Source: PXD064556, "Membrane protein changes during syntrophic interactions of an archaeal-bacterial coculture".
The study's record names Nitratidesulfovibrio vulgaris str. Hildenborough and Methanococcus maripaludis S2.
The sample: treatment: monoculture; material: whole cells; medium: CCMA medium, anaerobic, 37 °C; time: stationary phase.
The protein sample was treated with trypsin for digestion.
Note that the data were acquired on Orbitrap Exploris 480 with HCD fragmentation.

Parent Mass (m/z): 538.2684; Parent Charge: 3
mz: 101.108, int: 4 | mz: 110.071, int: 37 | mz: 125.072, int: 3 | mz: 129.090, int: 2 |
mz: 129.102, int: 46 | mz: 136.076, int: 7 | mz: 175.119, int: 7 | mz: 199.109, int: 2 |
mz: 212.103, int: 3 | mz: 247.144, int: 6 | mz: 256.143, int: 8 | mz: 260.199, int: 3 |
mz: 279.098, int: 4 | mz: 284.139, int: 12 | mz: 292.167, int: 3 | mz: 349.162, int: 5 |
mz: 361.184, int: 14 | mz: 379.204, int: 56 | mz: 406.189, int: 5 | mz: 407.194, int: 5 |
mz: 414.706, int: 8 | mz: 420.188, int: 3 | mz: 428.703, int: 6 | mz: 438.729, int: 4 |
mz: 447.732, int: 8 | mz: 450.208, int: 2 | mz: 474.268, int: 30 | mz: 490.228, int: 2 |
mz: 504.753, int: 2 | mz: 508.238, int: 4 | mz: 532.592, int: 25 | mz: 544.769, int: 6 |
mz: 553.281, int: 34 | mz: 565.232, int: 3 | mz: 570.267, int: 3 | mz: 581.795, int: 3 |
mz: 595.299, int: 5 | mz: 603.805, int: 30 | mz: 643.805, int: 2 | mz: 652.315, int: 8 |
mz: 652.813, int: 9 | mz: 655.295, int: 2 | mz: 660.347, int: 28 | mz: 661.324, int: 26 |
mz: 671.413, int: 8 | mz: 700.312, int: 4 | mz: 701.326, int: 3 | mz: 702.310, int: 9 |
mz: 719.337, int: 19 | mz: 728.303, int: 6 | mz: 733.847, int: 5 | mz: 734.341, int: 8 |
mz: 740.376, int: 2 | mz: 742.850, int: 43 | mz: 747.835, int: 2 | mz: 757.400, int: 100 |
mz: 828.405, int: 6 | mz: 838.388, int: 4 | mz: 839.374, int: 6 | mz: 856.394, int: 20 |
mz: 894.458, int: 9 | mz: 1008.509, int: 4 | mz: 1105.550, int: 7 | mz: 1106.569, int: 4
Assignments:
757.400: y6
379.204: y6 2+
742.850: y12 2+
110.071: immonium H
553.281: y9 2+
474.268: y4
603.805: y10 2+
660.347: y5
661.324: y11 2+
532.592: p-NH3 3+
856.394: b7
719.337: b6
361.184: y3
284.139: PW internal
652.813: y11-NH3 2+
894.458: y7
702.310: b6-NH3
734.341: y12-NH3 2+
447.732: y7 2+
652.315: y11-H2O 2+
256.143: PW-CO internal
175.119: y1
1105.550: y9
136.076: immonium Y
544.769: y9-NH3 2+
428.703: b7 2+
839.374: b7-NH3
828.405: a7
407.194: b3
349.162: PNH internal
733.847: y12-H2O 2+
595.299: y10-NH3 2+
438.729: y7-H2O 2+
279.098: YD internal
838.388: b7-H2O
101.108: a1
1008.509: y8
508.238: b4
212.103: PN internal
701.326: b6-H2O
420.188: b7-NH3 2+
570.267: b9 2+
292.167: b2
490.228: b4-H2O
199.109: TP internal
740.376: y6-NH3
504.753: y8 2+
450.208: TPNH internal
Possible identities: {"KYDTPNHPWIGER": "almost certain, 99%"}
Mods: none; Formula: C73H105N21O21; Calculated mass: 1611.7794 Da; Precursor mass error: +2.5 ppm; Explained intensity: 86%; Bonds covered: 11 of 12; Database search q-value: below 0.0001; Order taken from the database: G11-E12